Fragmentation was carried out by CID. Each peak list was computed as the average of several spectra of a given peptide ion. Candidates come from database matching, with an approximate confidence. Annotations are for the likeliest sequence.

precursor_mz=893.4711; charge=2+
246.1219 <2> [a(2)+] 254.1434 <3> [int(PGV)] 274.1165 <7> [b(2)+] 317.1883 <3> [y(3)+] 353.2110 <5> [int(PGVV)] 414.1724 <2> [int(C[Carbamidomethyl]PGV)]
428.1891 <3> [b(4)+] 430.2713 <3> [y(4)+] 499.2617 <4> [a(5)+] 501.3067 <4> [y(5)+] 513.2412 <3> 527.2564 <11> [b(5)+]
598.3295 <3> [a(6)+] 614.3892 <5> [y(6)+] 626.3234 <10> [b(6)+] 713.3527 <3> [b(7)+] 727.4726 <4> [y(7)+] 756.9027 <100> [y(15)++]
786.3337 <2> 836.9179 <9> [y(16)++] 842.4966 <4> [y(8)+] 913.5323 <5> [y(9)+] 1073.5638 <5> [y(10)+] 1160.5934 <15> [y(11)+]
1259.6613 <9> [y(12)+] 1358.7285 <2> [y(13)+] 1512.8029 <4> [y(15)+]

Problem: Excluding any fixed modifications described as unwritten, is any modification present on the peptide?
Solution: Yes, carbamidomethylation on C2 and carbamidomethylation on C8.

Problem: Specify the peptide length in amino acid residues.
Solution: 17 residues in total.

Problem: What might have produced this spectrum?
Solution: LC[Carbamidomethyl]PGVVSC[Carbamidomethyl]ADILAIAAR
Certainty: 0.99

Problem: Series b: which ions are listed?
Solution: b2, b4, b5, b6 and b7.

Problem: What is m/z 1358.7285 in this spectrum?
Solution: mz=1358.7285; ion=y(13)+; description=the last 13 residues (VVSCADILAIAAR), charge 1+

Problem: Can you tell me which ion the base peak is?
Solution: m/z 756.9027: y(15)++, the last 15 residues (PGVVSCADILAIAAR), charge 2+.

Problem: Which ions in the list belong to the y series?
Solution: y3, y4, y5, y6, y7, y8, y9, y10, y11, y12, y13, y15 and y16.